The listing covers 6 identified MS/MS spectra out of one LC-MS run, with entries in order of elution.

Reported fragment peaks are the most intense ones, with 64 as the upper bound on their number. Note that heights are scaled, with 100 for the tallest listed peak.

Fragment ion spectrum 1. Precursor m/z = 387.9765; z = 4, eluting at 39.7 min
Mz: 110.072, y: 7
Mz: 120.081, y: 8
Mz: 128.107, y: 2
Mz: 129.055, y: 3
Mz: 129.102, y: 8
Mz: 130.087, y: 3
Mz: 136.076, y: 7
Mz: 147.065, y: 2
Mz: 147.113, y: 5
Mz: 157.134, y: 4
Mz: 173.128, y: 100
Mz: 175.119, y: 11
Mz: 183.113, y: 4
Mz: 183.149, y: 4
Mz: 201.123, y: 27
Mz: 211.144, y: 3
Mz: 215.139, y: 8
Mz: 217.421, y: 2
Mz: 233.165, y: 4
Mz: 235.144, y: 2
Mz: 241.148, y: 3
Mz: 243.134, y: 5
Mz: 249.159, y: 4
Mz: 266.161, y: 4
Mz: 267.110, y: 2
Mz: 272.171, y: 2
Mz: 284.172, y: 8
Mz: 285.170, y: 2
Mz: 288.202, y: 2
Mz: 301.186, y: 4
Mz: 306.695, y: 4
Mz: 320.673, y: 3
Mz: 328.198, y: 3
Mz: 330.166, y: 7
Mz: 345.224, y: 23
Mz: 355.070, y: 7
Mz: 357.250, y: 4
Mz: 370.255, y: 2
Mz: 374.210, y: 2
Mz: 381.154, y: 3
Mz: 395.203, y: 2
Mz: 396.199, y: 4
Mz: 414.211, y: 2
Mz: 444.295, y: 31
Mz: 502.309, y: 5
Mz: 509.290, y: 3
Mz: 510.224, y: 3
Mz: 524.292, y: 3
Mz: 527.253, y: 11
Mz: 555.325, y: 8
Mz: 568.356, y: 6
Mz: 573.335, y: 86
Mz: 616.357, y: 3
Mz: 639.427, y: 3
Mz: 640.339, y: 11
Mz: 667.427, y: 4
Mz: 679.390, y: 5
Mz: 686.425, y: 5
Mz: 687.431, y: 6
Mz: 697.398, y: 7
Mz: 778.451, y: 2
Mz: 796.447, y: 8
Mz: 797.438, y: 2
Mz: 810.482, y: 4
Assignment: LEQRIIGVINEHK
ID confidence: 90%
Mods: none; Formula: C68H117N21O20
Explained peaks: 640.339 (y(5)), 527.253 (y(4)), 129.102 (y(1)-18), 215.139 (a(2)), 284.172 (y(2)), 110.072 (imm. H), 243.134 (b(2)), 147.113 (y(1)), 810.482 (b(7)), 266.161 (y(2)-18), 509.290 (b(4)-18), 510.224 (y(4)-17), 320.673 (y(5)^2+), 130.087 (y(1)-17), 395.203 (y(3)-18)
Likely also present: SLEVGIR, 2+, precursor 387.23. Ions: 175.119 (y(1)), 201.123 (b(2)), 288.202 (y(2)), 330.166 (b(3)), 345.224 (y(3)), 444.295 (y(4)), 573.335 (y(5))

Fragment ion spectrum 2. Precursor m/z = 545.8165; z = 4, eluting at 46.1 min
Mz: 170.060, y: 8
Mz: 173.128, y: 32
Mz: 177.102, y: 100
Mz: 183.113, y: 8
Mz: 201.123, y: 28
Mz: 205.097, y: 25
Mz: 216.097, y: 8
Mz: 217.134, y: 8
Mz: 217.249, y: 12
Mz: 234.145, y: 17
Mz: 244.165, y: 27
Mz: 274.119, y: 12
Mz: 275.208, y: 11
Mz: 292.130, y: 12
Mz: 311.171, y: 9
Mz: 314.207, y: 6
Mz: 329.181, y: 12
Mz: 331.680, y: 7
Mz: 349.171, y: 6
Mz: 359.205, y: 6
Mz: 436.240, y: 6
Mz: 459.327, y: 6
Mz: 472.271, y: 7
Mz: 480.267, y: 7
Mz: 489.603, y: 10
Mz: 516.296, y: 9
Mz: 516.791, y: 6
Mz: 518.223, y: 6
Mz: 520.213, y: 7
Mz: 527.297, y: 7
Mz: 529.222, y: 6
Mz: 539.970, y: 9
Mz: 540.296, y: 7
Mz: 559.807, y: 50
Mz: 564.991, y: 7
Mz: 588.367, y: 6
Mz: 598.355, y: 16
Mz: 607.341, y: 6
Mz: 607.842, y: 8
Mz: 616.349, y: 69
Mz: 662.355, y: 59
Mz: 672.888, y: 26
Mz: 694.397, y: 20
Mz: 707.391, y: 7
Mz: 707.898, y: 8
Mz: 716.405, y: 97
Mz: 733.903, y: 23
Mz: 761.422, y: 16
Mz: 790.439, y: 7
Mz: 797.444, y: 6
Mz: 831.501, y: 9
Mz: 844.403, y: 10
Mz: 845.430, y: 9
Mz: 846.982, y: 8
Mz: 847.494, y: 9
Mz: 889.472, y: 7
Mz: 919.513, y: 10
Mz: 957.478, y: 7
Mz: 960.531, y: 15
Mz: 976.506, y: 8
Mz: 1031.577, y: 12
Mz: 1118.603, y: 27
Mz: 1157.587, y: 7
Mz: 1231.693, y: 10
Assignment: VPRPTEGSHLRVHILPFPK
ID confidence: 90%
Mods: none; Formula: C101H162N30O24
Explained peaks: 662.355 (b(6)-18), 244.165 (y(2)), 733.903 (b(13)^2+), 694.397 (y(18)^3+), 960.531 (b(17)-17^2+), 489.603 (b(13)^3+), 846.982 (b(15)^2+), 217.134 (b(4)-17^2+), 564.991 (b(15)^3+), 790.439 (b(14)^2+), 331.680 (b(6)-18^2+), 527.297 (b(14)^3+)
Likely also present: GFSLLSAEDKEALKK, 3+, precursor 545.97. Ions: 205.097 (b(2)), 275.208 (y(2)), 292.130 (b(3)), 459.327 (y(4)), 588.367 (y(5)), 1031.577 (y(9)), 1118.603 (y(10)), 1231.693 (y(11))

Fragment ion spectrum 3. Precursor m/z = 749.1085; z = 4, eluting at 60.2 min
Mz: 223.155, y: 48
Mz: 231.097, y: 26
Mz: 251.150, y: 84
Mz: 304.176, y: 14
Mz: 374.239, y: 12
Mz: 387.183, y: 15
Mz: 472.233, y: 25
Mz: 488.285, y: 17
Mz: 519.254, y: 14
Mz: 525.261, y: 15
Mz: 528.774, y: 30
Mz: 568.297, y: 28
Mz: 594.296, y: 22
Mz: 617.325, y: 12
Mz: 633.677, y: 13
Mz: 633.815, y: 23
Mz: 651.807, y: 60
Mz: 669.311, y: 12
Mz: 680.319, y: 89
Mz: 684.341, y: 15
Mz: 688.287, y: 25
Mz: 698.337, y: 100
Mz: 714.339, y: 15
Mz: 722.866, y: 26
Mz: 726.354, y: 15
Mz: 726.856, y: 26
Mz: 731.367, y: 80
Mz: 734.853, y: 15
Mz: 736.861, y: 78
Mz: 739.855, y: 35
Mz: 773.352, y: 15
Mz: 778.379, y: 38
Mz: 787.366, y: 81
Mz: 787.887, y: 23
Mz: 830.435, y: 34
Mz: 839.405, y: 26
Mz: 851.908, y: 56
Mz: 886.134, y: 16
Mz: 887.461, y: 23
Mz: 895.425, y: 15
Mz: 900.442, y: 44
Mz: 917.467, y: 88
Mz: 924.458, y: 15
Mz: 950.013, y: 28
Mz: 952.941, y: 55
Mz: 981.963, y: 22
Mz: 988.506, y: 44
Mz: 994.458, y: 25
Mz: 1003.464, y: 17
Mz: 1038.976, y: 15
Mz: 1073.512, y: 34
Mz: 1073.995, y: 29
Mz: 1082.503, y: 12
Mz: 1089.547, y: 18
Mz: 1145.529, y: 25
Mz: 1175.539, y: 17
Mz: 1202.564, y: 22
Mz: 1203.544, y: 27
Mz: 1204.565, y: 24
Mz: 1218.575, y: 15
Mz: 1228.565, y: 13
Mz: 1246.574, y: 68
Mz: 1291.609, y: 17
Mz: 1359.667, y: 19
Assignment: RRTDEDAVLMDGLTESDTASVNENGLGK
ID confidence: 99%
Mods: none; Formula: C120H201N37O50S
Explained peaks: 680.319 (b(12)^2+), 917.467 (y(9)), 731.367 (y(7)), 736.861 (b(13)^2+), 651.807 (b(11)^2+), 851.908 (b(15)^2+), 952.941 (b(17)^2+), 900.442 (y(9)-17), 988.506 (y(10)), 778.379 (b(14)-18^2+), 830.435 (y(8)), 528.774 (b(9)^2+), 231.097 (internal TE), 994.458 (b(18)-18^2+), 472.233 (b(8)^2+), 1204.565 (y(12)), 594.296 (b(10)^2+), 1089.547 (y(11)), 488.285 (y(5)), 1003.464 (b(18)^2+), 1291.609 (y(13)), 1038.976 (b(19)^2+), 895.425 (b(16)^2+), 773.352 (b(6)), 714.339 (y(7)-17), 387.183 (b(6)^2+), 525.261 (b(14)^3+), 374.239 (y(4)), 1082.503 (b(20)^2+), 669.311 (b(18)^3+), 617.325 (y(6))

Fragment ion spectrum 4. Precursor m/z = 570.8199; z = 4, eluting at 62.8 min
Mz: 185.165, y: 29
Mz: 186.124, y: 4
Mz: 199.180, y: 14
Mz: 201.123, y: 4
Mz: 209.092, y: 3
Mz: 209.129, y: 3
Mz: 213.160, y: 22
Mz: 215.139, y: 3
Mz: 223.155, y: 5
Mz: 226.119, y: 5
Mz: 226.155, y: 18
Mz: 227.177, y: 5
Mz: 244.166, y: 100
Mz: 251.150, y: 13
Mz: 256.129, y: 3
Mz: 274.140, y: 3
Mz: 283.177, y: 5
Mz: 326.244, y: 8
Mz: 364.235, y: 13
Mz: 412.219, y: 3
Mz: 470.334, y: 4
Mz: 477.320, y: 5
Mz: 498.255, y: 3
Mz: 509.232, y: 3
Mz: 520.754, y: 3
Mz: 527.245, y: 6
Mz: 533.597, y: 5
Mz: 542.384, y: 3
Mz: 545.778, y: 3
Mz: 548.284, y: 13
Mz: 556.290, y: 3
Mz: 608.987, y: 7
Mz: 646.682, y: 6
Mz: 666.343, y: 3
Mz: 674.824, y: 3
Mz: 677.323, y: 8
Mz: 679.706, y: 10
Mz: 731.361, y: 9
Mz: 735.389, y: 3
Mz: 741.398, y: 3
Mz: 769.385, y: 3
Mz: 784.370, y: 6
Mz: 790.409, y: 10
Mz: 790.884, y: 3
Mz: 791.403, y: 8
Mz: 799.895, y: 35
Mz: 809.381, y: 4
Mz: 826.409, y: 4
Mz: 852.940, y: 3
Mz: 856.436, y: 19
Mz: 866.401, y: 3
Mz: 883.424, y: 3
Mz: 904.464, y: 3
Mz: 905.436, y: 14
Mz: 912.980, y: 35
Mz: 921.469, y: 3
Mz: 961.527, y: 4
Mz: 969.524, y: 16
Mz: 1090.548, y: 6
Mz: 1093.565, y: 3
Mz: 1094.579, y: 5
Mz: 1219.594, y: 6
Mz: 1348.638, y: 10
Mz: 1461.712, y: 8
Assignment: VLLLHLEEGKDLEYRLDPK
ID confidence: 90%
Mods: none; Formula: C104H170N26O31
Explained peaks: 244.166 (y(2)), 185.165 (a(2)), 213.160 (b(2)), 226.155 (y(2)-18), 364.235 (internal LLH), 548.284 (internal YRLD), 679.706 (b(17)^3+), 326.244 (b(3)), 477.320 (internal LLLH), 921.469 (y(15)^2+), 852.940 (y(14)^2+), 509.232 (internal HLEE)

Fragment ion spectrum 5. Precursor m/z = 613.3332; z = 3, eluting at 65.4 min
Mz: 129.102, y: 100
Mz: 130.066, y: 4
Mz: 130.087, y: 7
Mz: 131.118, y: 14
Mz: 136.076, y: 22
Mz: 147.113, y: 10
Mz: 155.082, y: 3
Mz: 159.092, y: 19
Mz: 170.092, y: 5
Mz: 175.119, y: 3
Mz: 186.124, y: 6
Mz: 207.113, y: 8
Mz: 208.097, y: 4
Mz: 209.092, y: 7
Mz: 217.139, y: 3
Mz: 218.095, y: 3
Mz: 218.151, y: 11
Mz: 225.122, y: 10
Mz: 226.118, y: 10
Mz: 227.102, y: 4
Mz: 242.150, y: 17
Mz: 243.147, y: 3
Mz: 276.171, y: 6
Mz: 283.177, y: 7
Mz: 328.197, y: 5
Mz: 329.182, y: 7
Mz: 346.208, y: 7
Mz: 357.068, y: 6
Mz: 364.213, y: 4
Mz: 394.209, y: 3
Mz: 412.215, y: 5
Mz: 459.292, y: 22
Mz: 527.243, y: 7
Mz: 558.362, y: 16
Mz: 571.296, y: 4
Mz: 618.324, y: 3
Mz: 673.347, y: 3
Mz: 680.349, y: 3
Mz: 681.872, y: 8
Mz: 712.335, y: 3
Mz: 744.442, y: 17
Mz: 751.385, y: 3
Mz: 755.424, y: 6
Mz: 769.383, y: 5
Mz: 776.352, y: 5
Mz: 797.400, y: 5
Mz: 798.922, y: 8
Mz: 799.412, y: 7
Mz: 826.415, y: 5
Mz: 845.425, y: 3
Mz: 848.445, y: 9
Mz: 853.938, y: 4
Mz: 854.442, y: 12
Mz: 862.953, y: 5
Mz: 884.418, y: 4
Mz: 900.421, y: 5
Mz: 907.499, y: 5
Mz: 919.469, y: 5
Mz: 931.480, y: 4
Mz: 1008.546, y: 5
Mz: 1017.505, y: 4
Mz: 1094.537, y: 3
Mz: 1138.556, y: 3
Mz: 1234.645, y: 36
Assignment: IQSFKPETYWVLQAK
ID confidence: 99%
Mods: none; Formula: C88H132N20O23
Explained peaks: 129.102 (y(1)-18), 1234.645 (y(10)), 136.076 (imm. Y), 459.292 (y(4)), 159.092 (imm. W), 242.150 (b(2)), 744.442 (y(6)), 558.362 (y(5)), 854.442 (y(14)-17^2+), 218.151 (y(2)), 225.122 (b(2)-17), 147.113 (y(1)), 798.922 (y(13)^2+), 681.872 (y(11)^2+), 346.208 (y(3)), 130.087 (y(1)-17), 329.182 (b(3)), 209.092 (internal PE-18), 276.171 (internal FK), 862.953 (y(14)^2+), 1008.546 (y(8)), 907.499 (y(7)), 328.197 (y(3)-18), 227.102 (internal PE), 931.480 (b(8)), 853.938 (y(14)-18^2+), 364.213 (y(6)-17^2+), 1094.537 (b(9))

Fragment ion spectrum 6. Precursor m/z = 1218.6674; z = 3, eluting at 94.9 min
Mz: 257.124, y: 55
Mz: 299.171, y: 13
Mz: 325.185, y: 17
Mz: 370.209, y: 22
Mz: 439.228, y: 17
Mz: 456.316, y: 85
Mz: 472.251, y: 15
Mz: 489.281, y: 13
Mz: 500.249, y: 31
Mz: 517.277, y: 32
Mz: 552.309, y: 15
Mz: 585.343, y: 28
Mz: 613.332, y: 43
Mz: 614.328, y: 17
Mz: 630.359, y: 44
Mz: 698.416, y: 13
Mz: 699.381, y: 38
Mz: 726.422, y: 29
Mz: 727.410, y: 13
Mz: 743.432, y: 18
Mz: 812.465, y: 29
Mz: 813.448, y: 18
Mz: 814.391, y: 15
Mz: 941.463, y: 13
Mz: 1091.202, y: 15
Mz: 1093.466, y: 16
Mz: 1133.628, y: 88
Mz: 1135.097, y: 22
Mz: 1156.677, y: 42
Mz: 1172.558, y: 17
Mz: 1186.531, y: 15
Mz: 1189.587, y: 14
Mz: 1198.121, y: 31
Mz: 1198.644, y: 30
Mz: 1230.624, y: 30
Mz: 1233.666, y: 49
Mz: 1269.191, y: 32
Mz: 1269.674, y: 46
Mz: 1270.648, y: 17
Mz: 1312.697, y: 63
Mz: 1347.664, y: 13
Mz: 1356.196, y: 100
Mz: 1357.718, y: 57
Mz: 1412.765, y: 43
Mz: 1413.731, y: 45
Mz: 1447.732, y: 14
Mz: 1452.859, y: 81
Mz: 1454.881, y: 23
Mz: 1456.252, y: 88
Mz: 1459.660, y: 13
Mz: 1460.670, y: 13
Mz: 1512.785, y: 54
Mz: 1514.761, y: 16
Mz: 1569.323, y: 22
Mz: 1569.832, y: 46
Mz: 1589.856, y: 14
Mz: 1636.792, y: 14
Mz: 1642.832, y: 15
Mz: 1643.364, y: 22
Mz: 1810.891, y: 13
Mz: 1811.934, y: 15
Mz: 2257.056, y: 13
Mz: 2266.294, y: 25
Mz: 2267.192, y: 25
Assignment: ANALFLLSLSSAAEPSILCYHPAKPFQSQLPIVK
ID confidence: 90%
Mods: none; Formula: C170H269N41O46S
Explained peaks: 1356.196 (y(25)^2+), 1133.628 (y(20)^2+), 1456.252 (y(27)^2+), 456.316 (y(4)), 1452.859 (y(13)), 1312.697 (y(24)^2+), 257.124 (b(3)), 1512.785 (y(28)^2+), 1233.666 (y(22)^2+), 630.359 (b(6)), 1412.765 (y(26)^2+), 613.332 (b(6)-17), 1156.677 (y(10)), 517.277 (b(5)), 1269.191 (y(23)^2+), 500.249 (b(5)-17), 812.465 (b(8)-18), 726.422 (b(7)-17), 370.209 (b(4)), 743.432 (b(7)), 813.448 (b(8)-17), 1447.732 (y(27)-17^2+), 299.171 (internal NAL), 489.281 (a(5))

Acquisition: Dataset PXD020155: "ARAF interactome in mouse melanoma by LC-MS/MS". Material from Mus musculus was analysed. NP40 lysis; anti-ARAF immunoprecipitation with protein-A magnetic beads; on-bead trypsin/LysC digestion; C18 StageTip desalting; nanoLC on a 50 cm C18 column; Q Exactive HF-X, data-dependent top-20 HCD, label-free. Sample details: strain: NRAS-mutated mouse melanoma cells; material: cultured melanoma cells; medium: HAM F-12 with 10% fetal bovine serum; extract: anti-ARAF immunoprecipitation, on-bead tryptic digest. Enzymatic digestion was performed using trypsin. Fragmentation was carried out by HCD, with Q Exactive HF-X as the instrument.